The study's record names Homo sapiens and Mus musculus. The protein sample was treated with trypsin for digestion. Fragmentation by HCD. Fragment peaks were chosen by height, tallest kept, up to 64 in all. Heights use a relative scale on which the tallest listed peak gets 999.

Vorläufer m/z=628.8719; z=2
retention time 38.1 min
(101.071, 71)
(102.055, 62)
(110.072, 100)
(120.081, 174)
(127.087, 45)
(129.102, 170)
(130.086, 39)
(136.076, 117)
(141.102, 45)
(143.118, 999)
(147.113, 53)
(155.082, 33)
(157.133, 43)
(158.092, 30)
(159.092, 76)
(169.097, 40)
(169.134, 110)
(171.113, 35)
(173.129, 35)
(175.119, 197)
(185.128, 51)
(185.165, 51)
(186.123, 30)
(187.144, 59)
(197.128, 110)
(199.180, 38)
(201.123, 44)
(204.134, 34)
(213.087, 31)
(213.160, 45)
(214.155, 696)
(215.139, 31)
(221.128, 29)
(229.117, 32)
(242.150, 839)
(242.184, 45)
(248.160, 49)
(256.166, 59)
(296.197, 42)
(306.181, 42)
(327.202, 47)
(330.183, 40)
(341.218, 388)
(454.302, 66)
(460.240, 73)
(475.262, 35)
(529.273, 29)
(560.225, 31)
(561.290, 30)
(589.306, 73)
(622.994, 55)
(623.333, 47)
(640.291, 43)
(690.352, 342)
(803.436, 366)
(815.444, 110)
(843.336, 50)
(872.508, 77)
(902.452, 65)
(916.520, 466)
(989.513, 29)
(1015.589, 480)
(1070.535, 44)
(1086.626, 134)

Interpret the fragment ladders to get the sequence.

Precursor (2+) at m/z 628.8719: neutral mass 1255.729 Da.

The y ions, taken from the C-terminus, build up from water plus a proton (19.018):
y1 175.119: +156.101 = R
y 475.262: +300.143 = unidentified residues
y 589.306: +114.044 = N
y 690.352: +101.046 = T
y 803.436: +113.084 = L/I
y 916.520: +113.084 = L/I
y 1015.589: +99.069 = V
y 1086.626: +71.037 = A
Delta mass, final y ion to intact peptide (MH+): 170.11 = L/I with the terminal +57.02

The b series is read from the N-terminus and starts from a proton (1.007):
b1 171.113: +170.106 = L/I with the terminal +57.02
b2 242.150: +71.037 = A
b3 341.218: +99.068 = V
b4 454.302: +113.084 = L/I

Putting the steps together: [+57.0215]-LAVLLTN[gap 300.143]R. This is not a full sequence. Mass does not tell L from I, so L stands for either.

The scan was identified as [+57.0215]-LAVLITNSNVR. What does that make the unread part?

300.143 Da is SNV, whose residues add up to 300.143.
Total: 1255.725 Da calculated, 1255.729 Da from the precursor.

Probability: 0.85
Labelled peaks: a1 at 143.118, y1-NH3 at 158.092, b1 at 171.113, y1 at 175.119, internal VL-CO at 185.165, internal IT-CO at 187.144, internal IT-H2O at 197.128, internal VL at 213.160, a2 at 214.155, internal IT at 215.139, b2 at 242.150, b3 at 341.218, b4 at 454.302, y4 at 475.262, y5 at 589.306, y6 at 690.352, y7 at 803.436, y8 at 916.520, y9 at 1015.589, y10 at 1086.626